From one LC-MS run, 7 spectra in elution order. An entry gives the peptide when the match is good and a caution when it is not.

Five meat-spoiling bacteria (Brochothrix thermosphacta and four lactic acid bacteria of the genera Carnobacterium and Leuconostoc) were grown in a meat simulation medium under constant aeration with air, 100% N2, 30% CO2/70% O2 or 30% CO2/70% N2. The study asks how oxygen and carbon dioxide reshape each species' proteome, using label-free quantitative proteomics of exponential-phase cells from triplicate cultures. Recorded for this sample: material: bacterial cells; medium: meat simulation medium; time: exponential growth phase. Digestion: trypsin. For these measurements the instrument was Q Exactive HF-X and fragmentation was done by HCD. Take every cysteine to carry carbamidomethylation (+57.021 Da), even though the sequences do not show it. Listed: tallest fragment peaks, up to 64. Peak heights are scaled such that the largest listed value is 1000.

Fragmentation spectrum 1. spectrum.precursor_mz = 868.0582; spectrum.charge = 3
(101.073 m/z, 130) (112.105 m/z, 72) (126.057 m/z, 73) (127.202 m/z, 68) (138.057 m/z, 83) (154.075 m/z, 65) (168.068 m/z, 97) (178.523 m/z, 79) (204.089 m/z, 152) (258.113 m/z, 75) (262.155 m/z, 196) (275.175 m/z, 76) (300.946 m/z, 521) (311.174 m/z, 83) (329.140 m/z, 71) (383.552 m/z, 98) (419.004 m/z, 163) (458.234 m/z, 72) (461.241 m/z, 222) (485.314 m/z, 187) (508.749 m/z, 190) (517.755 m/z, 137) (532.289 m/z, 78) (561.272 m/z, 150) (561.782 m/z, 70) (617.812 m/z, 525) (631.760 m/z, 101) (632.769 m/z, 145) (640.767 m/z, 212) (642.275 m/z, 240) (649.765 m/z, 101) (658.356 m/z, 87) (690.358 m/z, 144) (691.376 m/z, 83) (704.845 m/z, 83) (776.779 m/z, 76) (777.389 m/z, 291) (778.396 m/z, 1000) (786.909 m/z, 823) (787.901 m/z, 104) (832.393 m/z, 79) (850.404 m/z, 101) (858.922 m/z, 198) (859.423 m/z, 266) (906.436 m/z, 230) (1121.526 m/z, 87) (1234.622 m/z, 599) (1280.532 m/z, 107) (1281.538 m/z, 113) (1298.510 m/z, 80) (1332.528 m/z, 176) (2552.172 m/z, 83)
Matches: unknown

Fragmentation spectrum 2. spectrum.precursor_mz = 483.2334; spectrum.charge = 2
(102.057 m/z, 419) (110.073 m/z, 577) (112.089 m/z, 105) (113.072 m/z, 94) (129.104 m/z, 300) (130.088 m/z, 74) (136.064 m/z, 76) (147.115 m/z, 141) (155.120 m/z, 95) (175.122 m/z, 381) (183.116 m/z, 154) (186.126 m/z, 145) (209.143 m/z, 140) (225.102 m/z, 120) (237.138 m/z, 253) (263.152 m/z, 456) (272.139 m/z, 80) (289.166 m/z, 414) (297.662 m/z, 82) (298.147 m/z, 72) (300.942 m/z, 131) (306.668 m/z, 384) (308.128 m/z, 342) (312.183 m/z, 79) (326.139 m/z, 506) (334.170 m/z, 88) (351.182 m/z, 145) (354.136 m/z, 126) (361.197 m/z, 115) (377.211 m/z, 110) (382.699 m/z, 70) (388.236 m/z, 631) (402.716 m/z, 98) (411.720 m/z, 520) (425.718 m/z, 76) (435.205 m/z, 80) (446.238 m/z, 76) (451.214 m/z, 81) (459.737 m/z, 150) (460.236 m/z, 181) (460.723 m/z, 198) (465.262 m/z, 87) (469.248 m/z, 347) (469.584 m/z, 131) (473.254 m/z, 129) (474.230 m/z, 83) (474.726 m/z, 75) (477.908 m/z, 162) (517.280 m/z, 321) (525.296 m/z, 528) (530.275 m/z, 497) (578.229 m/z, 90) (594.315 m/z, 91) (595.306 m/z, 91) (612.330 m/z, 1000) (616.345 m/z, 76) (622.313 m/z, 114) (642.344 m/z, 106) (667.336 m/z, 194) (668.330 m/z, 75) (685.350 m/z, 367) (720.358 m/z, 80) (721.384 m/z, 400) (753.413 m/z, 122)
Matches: unidentified

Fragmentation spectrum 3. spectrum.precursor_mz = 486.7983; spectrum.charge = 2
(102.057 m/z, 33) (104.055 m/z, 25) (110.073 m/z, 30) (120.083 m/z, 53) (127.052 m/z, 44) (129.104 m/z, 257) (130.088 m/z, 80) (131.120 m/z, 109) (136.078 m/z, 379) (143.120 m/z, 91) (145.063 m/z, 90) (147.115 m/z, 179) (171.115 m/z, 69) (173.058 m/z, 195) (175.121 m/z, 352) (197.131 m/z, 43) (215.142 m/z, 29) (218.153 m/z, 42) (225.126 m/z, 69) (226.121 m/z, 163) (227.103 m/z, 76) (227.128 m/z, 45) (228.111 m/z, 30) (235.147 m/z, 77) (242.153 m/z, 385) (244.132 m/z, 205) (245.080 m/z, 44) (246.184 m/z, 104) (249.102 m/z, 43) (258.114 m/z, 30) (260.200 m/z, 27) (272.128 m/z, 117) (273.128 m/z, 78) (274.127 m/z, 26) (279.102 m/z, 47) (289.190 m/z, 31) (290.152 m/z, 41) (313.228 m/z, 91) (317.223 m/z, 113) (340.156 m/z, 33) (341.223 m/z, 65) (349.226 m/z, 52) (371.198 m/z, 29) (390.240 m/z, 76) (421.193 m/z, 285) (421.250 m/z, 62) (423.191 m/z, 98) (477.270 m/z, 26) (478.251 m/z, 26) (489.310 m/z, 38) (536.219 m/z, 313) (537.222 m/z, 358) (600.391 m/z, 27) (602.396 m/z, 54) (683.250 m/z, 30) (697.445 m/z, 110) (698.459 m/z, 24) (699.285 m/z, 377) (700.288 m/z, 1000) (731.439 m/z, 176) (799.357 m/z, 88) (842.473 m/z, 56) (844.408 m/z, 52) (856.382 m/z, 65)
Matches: unidentified

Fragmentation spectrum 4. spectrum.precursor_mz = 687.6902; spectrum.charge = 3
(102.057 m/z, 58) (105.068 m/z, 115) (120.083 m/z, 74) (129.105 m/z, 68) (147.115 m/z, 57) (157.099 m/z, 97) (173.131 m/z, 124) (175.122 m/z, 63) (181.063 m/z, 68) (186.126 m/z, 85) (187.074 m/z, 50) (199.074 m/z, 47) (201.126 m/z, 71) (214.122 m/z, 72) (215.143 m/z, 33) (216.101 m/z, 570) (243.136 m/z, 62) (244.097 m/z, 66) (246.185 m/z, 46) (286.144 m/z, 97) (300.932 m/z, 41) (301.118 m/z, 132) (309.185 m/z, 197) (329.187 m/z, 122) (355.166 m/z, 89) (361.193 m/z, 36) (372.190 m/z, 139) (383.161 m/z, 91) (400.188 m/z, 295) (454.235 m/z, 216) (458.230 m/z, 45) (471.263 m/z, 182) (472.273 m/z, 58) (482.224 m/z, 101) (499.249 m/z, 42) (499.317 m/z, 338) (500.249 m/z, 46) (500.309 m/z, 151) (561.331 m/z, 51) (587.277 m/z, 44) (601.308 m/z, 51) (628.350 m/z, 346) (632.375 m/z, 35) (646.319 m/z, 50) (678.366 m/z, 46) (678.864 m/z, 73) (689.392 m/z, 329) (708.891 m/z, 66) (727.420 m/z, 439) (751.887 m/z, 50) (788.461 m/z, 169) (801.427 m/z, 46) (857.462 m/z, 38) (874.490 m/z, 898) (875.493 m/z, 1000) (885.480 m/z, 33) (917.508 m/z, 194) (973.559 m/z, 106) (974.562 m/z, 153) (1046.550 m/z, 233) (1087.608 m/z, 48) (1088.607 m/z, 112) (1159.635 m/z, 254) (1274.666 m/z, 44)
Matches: unidentified

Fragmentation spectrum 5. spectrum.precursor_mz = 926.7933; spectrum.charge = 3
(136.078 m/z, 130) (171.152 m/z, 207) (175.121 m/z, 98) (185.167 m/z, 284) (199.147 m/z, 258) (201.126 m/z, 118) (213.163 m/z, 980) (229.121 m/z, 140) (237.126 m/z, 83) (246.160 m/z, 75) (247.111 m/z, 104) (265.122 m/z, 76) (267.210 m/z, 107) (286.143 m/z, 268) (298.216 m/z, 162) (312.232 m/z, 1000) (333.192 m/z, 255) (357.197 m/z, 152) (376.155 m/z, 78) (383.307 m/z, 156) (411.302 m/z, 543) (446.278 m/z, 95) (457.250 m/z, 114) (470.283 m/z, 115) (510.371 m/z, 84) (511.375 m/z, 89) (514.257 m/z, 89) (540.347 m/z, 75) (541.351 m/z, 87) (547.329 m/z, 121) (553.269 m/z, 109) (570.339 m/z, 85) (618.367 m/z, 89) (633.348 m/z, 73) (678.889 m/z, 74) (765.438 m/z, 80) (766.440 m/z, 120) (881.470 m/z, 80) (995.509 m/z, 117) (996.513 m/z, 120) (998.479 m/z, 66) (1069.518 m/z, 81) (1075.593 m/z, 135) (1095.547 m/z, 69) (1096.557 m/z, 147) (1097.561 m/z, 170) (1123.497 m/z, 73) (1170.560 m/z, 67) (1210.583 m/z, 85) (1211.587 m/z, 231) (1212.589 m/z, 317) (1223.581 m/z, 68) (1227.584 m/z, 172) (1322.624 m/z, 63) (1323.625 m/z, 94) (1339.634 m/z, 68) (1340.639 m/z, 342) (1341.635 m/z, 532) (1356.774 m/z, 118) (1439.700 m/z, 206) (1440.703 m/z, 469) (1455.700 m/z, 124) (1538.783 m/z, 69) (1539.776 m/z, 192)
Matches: unassigned

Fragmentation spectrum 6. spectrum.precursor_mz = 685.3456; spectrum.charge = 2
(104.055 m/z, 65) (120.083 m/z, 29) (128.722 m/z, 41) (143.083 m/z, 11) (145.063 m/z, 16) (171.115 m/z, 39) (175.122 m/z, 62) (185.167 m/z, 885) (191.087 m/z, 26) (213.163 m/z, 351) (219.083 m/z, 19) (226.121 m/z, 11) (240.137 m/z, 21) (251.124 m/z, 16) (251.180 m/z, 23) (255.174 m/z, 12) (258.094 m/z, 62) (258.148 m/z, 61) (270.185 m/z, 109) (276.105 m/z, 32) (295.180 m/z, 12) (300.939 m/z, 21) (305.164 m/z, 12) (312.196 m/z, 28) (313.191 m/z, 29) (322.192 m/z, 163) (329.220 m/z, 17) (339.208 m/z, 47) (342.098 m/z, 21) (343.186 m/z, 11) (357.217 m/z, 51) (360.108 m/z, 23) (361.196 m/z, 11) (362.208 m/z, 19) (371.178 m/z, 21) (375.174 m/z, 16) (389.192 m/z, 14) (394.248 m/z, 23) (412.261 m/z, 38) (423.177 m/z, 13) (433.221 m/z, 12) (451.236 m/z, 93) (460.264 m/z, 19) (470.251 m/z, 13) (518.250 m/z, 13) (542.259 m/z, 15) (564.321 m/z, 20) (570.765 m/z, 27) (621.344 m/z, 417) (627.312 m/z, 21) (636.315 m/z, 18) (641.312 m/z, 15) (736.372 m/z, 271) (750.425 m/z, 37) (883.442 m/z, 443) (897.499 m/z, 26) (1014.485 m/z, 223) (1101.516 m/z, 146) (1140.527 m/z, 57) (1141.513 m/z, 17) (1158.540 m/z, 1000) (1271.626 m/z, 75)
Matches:
  EDDLFGAFITNK [35%]
  something else [65%]
Peak assignments: 362.21: y3 +TNK, 750.43: y7, 897.50: y8 +F, 360.11: b3 +EDD, 342.10: b3-H2O, 120.08: imm. F

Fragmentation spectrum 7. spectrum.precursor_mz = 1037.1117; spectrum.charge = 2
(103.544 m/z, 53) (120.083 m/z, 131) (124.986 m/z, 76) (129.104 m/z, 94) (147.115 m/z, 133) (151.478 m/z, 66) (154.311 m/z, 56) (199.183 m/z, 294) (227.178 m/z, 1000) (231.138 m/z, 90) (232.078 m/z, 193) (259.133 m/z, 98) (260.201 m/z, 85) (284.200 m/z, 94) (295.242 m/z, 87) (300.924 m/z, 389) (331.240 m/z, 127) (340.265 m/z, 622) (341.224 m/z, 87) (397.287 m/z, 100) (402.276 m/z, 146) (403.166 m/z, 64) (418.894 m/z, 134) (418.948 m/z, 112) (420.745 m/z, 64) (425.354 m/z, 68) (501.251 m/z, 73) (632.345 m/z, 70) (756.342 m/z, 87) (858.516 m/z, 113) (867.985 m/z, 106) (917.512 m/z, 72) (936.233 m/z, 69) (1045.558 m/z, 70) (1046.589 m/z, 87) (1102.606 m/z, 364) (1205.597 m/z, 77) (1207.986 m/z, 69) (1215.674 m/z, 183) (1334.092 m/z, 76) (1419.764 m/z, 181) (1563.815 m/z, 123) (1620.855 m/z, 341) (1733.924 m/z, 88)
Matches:
  ILIIGGSGFLGQELCLAALK [99%]
Peak assignments: 147.12: y1 +K, 260.20: y2 +L, 331.24: y3 +A, 402.28: y4 +A, 917.51: y8, 1045.56: y9 +Q, 1102.61: y10 +G, 1215.67: y11 +L, 1419.76: y13 +GF, 1563.82: y15 +GS, 1620.86: y16 +G, 1733.92: y17 +I, 227.18: b2 +IL, 340.27: b3 +I, 858.52: b9, 129.10: y1-H2O, 199.18: a2, 284.20: internal IIG, 341.22: internal IIGG, 397.29: internal LIIG, 403.17: internal ELC, 120.08: imm. F